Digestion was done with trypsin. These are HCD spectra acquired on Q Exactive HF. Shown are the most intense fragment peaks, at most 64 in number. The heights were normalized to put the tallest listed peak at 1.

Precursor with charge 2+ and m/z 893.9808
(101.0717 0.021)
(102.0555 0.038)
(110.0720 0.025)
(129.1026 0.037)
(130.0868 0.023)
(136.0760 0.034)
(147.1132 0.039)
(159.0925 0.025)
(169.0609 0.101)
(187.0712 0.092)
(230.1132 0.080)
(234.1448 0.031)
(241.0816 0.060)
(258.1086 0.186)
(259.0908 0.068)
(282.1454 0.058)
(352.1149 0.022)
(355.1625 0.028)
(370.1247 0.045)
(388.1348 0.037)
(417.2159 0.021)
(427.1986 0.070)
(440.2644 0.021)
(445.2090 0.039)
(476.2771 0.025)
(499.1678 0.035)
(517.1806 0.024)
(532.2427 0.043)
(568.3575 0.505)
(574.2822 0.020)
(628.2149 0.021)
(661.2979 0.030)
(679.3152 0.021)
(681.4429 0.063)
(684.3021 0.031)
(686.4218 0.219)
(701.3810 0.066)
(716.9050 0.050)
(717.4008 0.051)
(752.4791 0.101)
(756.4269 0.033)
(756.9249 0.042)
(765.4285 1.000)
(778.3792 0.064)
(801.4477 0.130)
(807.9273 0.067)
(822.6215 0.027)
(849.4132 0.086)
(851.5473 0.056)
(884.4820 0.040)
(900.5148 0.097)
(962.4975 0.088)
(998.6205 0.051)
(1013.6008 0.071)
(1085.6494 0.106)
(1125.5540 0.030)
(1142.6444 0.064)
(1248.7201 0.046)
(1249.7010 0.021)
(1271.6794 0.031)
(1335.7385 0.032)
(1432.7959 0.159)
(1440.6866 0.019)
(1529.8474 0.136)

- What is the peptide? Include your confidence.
  * (+42.01)-SGAPPSYSFVALPPRAK: confident, 99%

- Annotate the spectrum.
  102.06 a(1), 129.10 y(1)-H2O, 130.09 y(1)-NH3, 136.08 imm. Y, 147.11 y(1), 169.06 b(2)-H2O, 187.07 b(2), 230.11 a(3), 258.11 b(3), 282.15 internal-PPS, 355.16 b(4), 445.21 internal-PPSY, 532.24 internal-PPSYS, 568.36 y(5), 681.44 y(6), 684.30 b(7)-H2O, 716.91 y(13)^2, 717.40 y(13)^2 M+1, 752.48 y(7), 756.43 y(14)-H2O^2, 756.92 y(14)-H2O^2 M+1, 765.43 y(14)^2, 851.55 y(8), 998.62 y(9), 1085.65 y(10), 1248.72 y(11), 1335.74 y(12), 1432.80 y(13), 1529.85 y(14)